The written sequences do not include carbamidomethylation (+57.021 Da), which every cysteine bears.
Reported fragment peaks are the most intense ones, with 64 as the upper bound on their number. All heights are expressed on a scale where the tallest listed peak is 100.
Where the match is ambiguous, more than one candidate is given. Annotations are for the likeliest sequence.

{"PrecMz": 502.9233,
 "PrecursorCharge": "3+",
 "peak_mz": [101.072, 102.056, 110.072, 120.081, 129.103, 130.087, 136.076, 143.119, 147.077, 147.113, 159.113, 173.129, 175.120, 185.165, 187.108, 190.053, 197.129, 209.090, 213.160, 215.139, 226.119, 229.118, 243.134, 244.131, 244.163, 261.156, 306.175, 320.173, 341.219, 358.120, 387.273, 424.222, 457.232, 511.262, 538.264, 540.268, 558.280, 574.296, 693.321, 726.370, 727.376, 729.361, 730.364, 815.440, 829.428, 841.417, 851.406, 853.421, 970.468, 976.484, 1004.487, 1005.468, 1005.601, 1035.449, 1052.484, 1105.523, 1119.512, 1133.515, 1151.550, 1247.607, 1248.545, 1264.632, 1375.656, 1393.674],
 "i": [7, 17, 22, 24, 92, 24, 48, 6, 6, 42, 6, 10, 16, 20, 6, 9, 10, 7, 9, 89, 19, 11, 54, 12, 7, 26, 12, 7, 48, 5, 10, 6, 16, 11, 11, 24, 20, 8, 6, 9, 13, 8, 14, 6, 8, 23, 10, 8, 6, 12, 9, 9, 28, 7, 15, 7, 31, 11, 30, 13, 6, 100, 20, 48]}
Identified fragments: 147.113 (y1 +K) | 261.156 (y2 +N) | 424.222 (y3 +Y) | 538.264 (y4 +N) | 1052.484 (y8) | 1151.550 (y9 +V) | 1264.632 (y10 +L) | 1393.674 (y11 +E) | 243.134 (b2 +LE) | 129.103 (y1-H2O) | 130.087 (y1-NH3) | 244.131 (y2-NH3) | 1035.449 (y8-NH3) | 1247.607 (y10-NH3) | 1375.656 (y11-H2O) | 215.139 (a2) | 185.165 (int(LV-CO)) | 213.160 (int(LV)) | 102.056 (immonium E) | 136.076 (immonium Y)
Best hit: LELVNREDNYNK
Probability correct: 99%
Error: +0.4 ppm
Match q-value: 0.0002
Taxon: Trypanosoma brucei

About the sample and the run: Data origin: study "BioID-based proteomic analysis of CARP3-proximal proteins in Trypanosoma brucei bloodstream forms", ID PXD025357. Species of origin: Trypanosoma brucei. Sample conditions: material: cells; time: bloodstream form. Proteins were proteolysed with trypsin. Acquisition was done on Q Exactive. Charge deconvolution was applied to those fragments whose charge was readable.